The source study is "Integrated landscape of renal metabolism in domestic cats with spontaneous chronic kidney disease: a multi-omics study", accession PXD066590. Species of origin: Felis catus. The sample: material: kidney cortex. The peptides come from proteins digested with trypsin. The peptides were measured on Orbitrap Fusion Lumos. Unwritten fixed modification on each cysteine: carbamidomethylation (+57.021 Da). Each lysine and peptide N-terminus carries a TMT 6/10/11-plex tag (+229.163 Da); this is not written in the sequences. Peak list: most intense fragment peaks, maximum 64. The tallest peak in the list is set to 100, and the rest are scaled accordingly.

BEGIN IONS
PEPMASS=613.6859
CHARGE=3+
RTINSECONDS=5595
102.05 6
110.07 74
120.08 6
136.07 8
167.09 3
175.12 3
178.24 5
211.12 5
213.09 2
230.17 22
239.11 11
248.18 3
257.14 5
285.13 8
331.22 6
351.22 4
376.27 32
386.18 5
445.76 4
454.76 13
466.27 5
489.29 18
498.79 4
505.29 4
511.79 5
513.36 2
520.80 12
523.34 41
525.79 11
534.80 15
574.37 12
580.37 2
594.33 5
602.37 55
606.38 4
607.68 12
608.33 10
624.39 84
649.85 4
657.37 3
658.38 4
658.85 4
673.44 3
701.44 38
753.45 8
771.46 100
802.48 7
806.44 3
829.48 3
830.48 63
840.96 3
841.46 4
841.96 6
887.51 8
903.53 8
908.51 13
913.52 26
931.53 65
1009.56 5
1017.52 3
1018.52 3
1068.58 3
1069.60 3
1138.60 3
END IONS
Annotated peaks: y1 +K 376.27 | y2 +F 523.34 | y3 +T 624.39 | y4 +F 771.46 | y5 +H 908.51 | y5++ 454.76 | y6 +T 1009.56 | y6++ 505.29 | y7 +E 1138.60 | b1 +T 331.22 | b3 +TG 489.29 | b4 +I 602.37 | b5 +V 701.44 | b6 +E 830.48 | b7 +T 931.53 | b8 +H 1068.58 | b8++ 534.80 | b9++ +F 608.33 | b10++ +T 658.85 | y3-H2O 606.38 | y4-H2O 753.45 | y5-H2O++ 445.76 | b7-H2O 913.52 | b8-H2O++ 525.79 | b10-H2O++ 649.85 | a4 574.37 | a5 673.44 | a6 802.48 | a7 903.53 | precursor-H2O+++ 607.68 | internal TH-CO 211.12 | internal TH 239.11 | internal HF-CO 257.14 | internal HF 285.13 | internal THF 386.18 | immonium E 102.05 | immonium H 110.07 | immonium F 120.08 | cleaved tag 230.17
Peptide call: TTGIVETHFTFK
How sure: 99%
PTMs: only the fixed ones
Precursor error: +0.8 ppm
Intensity explained: 88%
Residues the ladder does not order: T2-G3